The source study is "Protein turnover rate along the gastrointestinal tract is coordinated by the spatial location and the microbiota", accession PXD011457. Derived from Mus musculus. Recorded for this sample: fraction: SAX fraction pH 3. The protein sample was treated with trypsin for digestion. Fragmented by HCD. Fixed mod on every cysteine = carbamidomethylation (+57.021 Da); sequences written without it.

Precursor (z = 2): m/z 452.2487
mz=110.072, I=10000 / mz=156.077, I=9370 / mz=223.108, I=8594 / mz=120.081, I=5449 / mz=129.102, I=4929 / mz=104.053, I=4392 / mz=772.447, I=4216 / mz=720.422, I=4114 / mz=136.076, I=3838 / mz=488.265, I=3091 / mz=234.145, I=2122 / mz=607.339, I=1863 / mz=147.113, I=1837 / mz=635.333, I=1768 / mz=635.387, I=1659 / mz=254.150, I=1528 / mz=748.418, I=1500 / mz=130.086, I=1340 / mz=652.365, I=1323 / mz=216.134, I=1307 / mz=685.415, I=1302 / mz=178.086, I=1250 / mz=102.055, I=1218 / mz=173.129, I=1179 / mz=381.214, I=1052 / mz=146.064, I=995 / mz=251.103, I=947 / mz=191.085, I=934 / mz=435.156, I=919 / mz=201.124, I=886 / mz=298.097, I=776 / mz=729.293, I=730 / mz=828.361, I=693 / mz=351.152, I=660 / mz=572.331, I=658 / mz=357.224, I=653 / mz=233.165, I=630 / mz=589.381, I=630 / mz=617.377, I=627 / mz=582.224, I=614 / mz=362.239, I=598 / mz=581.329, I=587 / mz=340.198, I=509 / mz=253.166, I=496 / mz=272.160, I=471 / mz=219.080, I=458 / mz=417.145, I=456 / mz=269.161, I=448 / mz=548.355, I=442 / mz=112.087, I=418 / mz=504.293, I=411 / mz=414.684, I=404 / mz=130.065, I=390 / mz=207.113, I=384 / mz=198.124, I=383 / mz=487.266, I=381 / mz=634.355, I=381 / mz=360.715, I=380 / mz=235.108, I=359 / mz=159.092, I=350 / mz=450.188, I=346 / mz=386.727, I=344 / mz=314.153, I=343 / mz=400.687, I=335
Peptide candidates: {"MSIRFLH": "99%"}
PTMs: none
Error: +3.5 ppm
Explained intensity: 53%
Backbone bonds with an ion: 6 of 6
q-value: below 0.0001
Labelled peaks:
104.053: imm(M)
110.072: imm(H)
112.087: imm(R-NH3)
120.081: imm(F)
156.077: y1
173.129: internal-SI-CO
191.085: a2
201.124: internal-SI
219.080: b2
269.161: y2
314.153: b3-H2O
357.224: internal-SIR
386.727: y6^2
488.265: b4
504.293: internal-SIRF
572.331: y4
607.339: a5
635.333: b5
685.415: y5
720.422: a6
748.418: b6
772.447: y6